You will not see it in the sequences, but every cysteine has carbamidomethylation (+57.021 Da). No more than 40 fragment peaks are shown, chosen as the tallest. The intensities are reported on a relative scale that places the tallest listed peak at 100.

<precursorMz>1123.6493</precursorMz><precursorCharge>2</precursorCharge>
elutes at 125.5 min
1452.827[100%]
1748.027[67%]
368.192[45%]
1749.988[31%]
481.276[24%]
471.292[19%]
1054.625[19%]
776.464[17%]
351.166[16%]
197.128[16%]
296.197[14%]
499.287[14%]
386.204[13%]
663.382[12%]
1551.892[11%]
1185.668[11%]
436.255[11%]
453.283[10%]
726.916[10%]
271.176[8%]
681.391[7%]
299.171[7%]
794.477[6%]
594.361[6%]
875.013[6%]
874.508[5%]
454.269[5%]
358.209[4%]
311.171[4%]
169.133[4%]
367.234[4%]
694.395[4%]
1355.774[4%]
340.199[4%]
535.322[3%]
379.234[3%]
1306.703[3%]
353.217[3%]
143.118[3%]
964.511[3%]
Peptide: AAGVSIPVVPGIMPIQNLTQLK 0.85 / other 0.15
Molecular formula: C102H176N26O28S
Monoisotopic mass: 2245.2868 Da
Mass error: -1.2 ppm
Intensity explained: 74%
Precursor neutral mass: 2245.284 Da
Explained peaks: {"y_9": 1054.625, "y_10": 1185.668, "y_12": 1355.774, "y_13": 1452.827, "y_13 2+": 726.916, "y_14": 1551.892, "y_16": 1748.027, "y_16 2+": 874.508, "b_4": 299.171, "b_5": 386.204, "b_6": 499.287, "b_9": 794.477, "y_4-H2O": 471.292, "b_5-H2O": 368.192, "b_6-H2O": 481.276, "a_4": 271.176, "a_5": 358.209, "internal-PV-CO": 169.133, "internal-PV": 197.128, "internal-PVV": 296.197, "internal-VVPG": 353.217, "internal-VPGI": 367.234, "y_16 2+ iso1": 875.013}

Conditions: Proteins were cut into peptides with trypsin. Acquisition: HCD on Orbitrap Exploris 480.